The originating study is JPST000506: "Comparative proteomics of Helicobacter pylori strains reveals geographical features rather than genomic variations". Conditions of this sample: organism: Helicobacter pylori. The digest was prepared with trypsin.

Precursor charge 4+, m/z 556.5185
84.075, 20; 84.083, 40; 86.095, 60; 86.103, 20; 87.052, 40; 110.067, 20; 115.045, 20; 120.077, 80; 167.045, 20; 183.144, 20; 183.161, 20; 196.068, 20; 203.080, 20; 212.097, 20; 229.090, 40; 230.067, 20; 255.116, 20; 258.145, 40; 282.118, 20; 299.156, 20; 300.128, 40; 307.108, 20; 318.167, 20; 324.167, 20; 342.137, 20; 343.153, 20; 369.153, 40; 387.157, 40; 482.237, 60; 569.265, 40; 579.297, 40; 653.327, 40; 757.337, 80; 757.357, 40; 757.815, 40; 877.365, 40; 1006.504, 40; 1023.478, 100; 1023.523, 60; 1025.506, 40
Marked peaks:
mz,ion
1023.48,y8+
757.34,y13++
86.10,imm. L/I
482.24,b5-H2O+
229.09,b2+
258.15,y2-H2O+
300.13,b3+
369.15,b4-H2O+
387.16,b4+
569.27,y9++
579.30,b6-H2O+
282.12,b3-H2O+
Proposed sequence: NNASLPLGGDFNPTDRDYEK
Assignment confidence: 90%
Runners-up: none
Mass error: +9.4 ppm
Intensity explained: 42%
Bonds covered: 6 of 19
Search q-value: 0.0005